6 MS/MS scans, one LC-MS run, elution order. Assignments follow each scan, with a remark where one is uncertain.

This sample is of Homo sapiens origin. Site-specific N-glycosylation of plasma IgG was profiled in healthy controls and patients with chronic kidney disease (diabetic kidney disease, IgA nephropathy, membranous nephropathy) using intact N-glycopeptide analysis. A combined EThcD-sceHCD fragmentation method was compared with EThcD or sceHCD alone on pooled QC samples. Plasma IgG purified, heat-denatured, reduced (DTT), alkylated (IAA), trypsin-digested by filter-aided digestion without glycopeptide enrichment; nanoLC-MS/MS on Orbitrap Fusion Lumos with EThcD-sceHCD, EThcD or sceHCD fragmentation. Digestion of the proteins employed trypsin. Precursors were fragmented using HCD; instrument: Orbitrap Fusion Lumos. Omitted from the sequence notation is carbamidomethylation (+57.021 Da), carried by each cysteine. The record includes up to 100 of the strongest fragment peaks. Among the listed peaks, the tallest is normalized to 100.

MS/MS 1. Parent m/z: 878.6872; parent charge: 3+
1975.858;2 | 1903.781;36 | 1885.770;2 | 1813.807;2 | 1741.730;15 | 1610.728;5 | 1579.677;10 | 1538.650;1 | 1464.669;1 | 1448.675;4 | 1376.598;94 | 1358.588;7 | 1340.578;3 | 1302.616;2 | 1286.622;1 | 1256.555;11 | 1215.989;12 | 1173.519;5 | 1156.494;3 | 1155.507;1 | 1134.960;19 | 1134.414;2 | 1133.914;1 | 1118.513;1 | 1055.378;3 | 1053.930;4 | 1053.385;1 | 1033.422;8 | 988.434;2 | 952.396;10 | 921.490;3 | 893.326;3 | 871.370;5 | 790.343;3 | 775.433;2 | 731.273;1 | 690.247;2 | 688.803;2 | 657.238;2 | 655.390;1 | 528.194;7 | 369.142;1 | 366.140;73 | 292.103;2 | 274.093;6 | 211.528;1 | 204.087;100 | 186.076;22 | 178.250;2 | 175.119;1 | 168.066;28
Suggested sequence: unassigned

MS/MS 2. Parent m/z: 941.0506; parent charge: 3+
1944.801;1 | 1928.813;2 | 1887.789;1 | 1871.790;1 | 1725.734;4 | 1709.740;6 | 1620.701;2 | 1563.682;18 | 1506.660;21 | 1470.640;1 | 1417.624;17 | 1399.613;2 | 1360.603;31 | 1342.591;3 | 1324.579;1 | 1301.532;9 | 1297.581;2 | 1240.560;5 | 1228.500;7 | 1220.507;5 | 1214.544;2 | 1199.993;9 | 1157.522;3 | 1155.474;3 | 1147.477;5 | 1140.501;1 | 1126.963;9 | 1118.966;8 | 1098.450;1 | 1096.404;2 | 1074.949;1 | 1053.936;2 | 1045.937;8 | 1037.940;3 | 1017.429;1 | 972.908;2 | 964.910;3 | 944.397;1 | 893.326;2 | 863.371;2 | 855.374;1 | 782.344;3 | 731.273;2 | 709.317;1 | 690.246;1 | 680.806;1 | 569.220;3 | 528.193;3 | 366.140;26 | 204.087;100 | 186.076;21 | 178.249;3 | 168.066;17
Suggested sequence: unassigned

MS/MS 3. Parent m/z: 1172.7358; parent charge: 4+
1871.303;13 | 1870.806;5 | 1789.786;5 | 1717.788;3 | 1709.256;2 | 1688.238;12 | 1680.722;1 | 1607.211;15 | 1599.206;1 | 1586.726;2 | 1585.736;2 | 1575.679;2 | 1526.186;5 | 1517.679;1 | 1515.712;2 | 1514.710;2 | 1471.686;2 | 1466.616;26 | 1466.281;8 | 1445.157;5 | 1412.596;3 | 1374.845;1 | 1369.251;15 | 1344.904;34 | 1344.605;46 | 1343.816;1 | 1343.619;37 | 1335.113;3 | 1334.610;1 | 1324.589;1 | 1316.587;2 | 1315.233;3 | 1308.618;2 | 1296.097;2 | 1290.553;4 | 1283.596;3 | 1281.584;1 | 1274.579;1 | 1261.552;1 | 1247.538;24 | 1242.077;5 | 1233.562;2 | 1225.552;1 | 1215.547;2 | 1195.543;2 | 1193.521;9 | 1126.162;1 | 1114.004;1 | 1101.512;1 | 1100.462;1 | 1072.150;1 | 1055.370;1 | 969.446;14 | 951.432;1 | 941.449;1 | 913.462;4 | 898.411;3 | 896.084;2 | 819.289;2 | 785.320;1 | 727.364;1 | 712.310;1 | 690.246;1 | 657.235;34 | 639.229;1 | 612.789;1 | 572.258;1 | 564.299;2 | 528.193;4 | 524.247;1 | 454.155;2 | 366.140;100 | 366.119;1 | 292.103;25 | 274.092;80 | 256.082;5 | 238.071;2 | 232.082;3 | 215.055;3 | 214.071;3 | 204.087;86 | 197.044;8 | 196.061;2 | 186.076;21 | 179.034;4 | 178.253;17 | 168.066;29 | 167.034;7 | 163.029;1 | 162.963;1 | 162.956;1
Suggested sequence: KEHETCLAPELYNGN(+2204.77)YSTTQK
P(correct): 90%
Species: Homo sapiens
Order not fixed by the main ion series: K1-E4, T5-C6, P9-E10, G14-N15, S17-K21
Peak identities:
168.066 → HexNAc-2H2O
186.076 → HexNAc-H2O
204.087 → HexNAc
274.092 → NeuAc-H2O
292.103 → NeuAc
366.140 → HexHexNAc
524.247 → b4
528.193 → Hex2HexNAc
564.299 → y5
657.235 → HexHexNAcNeuAc
727.364 → y6
785.320 → b6
896.084 → Y1^3
898.411 → b7
941.449 → a8
951.432 → b8-18
969.446 → b8
1195.543 → b10
1242.077 → Y0^2
1308.618 → b11
1343.619 → Y1^2
1445.157 → Y2^2
1471.686 → b12
1514.710 → y13
1515.712 → y13 isotope
1526.186 → Y3^2
1585.736 → b13
1586.726 → b13 isotope
1607.211 → Y4^2
1688.238 → Y5^2

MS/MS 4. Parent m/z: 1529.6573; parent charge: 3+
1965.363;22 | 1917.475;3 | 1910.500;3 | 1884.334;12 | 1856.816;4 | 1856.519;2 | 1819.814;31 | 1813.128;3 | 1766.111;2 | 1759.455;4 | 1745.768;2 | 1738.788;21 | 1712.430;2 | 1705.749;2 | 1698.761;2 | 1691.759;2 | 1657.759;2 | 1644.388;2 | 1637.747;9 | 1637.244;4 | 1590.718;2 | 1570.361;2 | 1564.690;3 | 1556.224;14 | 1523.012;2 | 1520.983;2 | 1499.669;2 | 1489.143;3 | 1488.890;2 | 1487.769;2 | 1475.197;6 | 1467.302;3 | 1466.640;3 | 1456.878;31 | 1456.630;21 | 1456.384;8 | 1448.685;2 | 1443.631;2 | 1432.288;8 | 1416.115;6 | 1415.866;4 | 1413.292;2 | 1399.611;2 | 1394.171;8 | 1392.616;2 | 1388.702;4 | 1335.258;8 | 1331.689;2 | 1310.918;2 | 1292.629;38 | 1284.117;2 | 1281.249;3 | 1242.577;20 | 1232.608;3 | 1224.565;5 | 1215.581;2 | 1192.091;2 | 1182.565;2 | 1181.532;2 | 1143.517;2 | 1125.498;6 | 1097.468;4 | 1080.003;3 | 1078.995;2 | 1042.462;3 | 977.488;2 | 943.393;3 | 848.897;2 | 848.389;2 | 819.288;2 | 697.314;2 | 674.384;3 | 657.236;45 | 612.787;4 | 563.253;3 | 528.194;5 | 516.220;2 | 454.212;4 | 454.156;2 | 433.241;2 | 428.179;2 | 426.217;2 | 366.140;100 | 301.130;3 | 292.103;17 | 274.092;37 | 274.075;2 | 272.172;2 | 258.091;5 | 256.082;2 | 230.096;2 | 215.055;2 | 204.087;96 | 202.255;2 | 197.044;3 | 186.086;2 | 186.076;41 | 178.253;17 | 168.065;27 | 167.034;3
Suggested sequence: NN(+2204.77)ATVHEQVGGPSLTSDLQAQSK with an M+1 precursor
P(correct): 90%
Species: Homo sapiens
Order not fixed by the main ion series: N1-Q8, G11-L14, T15-D17, L18-Q19, A20-K23
Peak identities:
168.065 → HexNAc-2H2O
186.076 → HexNAc-H2O
186.086 → internal NA
204.087 → HexNAc
274.092 → NeuAc-H2O
292.103 → NeuAc
366.140 → HexHexNAc
433.241 → y4
528.194 → Hex2HexNAc
657.236 → HexHexNAcNeuAc
674.384 → y6
977.488 → y9
1292.629 → Y1^2
1331.689 → y13
1388.702 → y14
1394.171 → Y2^2
1475.197 → Y3^2
1487.769 → y15
1556.224 → Y4^2
1637.244 → Y5^2
1637.747 → Y5^2 isotope

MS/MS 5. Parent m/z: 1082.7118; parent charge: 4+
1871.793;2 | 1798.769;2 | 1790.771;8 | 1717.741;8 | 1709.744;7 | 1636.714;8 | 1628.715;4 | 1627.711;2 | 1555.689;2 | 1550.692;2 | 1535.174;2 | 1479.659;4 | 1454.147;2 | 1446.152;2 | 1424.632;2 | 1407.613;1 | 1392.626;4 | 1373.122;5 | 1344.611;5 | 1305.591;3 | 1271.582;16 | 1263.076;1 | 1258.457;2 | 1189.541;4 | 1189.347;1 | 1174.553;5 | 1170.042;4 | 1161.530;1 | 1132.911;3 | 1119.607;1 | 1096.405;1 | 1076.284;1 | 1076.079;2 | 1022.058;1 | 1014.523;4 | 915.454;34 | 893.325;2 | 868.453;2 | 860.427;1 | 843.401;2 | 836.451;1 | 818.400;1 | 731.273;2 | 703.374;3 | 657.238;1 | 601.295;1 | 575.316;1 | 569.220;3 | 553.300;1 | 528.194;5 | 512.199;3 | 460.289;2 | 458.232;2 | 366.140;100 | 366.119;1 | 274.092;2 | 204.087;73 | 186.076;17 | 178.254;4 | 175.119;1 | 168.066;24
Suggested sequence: GLTFQQNASSMCVPDQDTAIR plus an N-glycan near 1988 Da; its composition is open, taking the precursor as the M+1 isotope peak
P(correct): 90%
Peak identities:
168.066 → HexNAc-2H2O
175.119 → y1
186.076 → HexNAc-H2O
204.087 → HexNAc
366.140 → HexHexNAc
458.232 → y8^2
460.289 → y4
528.194 → Hex2HexNAc
575.316 → y5
703.374 → y6
818.400 → y7
843.401 → b8-17
860.427 → b8
915.454 → y8
1014.523 → y9
1170.042 → Y0^2
1174.553 → y10
1271.582 → Y1^2
1305.591 → y11
1373.122 → Y2^2
1392.626 → y12
1407.613 → b13-17
1424.632 → b13
1454.147 → Y3^2
1479.659 → y13
1535.174 → Y4^2
1550.692 → y14
1636.714 → b15

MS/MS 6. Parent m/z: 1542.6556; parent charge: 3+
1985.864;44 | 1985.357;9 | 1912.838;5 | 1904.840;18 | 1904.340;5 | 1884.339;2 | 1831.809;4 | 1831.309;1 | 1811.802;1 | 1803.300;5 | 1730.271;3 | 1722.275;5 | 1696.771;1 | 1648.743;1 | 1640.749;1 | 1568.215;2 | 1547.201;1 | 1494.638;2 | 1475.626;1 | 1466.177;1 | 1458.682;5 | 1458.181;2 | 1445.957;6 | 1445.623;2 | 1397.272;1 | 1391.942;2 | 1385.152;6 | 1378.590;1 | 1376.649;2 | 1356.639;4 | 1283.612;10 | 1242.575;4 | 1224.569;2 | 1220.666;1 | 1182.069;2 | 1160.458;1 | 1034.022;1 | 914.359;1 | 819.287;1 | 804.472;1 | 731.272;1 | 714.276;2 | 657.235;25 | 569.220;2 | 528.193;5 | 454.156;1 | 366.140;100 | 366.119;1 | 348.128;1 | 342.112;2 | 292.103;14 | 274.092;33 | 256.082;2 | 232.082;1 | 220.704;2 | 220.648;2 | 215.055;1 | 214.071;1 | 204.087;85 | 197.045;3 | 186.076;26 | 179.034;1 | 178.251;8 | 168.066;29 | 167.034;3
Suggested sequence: LAGKPTHVN(+2262.81)VSVVM(+15.99)AEVDGTCY
P(correct): 90%
Species: Homo sapiens
Order not fixed by the main ion series: L1-V8, V10-V12, V13-M14, A15-E16, V17-T20, C21-Y22
Peak identities:
168.066 → HexNAc-2H2O
186.076 → HexNAc-H2O
204.087 → HexNAc
274.092 → NeuAc-H2O
292.103 → NeuAc
342.112 → y2
366.140 → HexHexNAc
528.193 → Hex2HexNAc
657.235 → HexHexNAcNeuAc
714.276 → y6
804.472 → b8
914.359 → y8
1160.458 → y10
1182.069 → Y0^2
1283.612 → Y1^2
1356.639 → Y1+Fuc^2
1385.152 → Y2^2
1445.623 → y13
1458.181 → Y2+Fuc^2
1458.682 → Y2+Fuc^2 isotope
1466.177 → Y3^2
1547.201 → Y4^2